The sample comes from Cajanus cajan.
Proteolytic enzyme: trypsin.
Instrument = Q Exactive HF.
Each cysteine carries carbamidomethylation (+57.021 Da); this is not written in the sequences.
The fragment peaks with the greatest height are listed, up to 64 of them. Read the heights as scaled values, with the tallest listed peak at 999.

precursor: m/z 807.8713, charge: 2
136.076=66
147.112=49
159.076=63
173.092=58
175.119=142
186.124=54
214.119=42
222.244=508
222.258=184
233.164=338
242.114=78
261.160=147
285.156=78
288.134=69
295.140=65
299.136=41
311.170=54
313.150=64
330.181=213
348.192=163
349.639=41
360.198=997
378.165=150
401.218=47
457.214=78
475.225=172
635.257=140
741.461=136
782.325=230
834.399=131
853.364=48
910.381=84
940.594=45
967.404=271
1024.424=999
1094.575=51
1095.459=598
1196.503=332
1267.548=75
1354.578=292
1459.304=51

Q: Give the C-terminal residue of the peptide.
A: R = arginine.

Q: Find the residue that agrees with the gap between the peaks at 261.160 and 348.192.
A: The match is serine (S): gap 87.032, residue mass 87.032.

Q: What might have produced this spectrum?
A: LFSATAGGGAFCN(deam)GQR, probability 99%

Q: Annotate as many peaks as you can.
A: 159.076 [int. SA], 173.092 [int. AT], 175.119 [y1], 233.164 [a2], 261.160 [b2], 330.181 [b3-H2O], 348.192 [b3], 360.198 [y3], 401.218 [b4-H2O], 457.214 [y4-H2O], 475.225 [y4], 635.257 [y5], 782.325 [y6], 853.364 [y7], 910.381 [y8], 967.404 [y9], 1024.424 [y10], 1095.459 [y11], 1196.503 [y12], 1267.548 [y13], 1354.578 [y14]

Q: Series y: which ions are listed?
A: y1, y3, y4, y5, y6, y7, y8, y9, y10, y11, y12, y13 and y14.